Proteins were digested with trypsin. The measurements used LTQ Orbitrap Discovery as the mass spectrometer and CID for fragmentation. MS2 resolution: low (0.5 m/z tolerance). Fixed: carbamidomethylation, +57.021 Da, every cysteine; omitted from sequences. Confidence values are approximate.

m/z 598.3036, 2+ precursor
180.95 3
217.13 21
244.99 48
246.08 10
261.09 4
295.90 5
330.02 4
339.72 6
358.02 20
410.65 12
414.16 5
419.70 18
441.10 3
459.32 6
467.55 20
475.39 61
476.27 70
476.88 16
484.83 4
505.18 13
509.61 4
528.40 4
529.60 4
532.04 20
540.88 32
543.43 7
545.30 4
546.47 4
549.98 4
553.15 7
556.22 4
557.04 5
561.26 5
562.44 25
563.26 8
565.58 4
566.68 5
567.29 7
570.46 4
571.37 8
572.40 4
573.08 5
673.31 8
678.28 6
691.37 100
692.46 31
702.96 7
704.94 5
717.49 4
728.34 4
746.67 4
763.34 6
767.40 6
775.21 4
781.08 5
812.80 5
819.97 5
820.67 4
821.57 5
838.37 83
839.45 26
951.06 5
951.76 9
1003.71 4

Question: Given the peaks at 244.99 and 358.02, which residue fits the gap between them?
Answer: Gap: 113.03 | Match: leucine or isoleucine (L/I) | Residue mass: 113.08

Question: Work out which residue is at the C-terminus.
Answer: R = arginine.

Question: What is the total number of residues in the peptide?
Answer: Its length is 10 residues.

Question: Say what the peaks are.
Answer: y2 at 246.08, y4 at 475.39, y6 at 691.37, y7 at 838.37, y7(2+) at 419.70, y8(2+) at 476.27, y9(2+) at 540.88, b2 at 244.99, b3 at 358.02, b4 at 505.18, y6-H2O at 673.31, y7-H2O(2+) at 410.65, a2 at 217.13, a3 at 330.02, y6 13C at 692.46, y7 13C at 839.45

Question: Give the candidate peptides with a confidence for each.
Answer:
1) DELFTDTKAR, 99%

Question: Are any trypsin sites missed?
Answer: 1: after K8.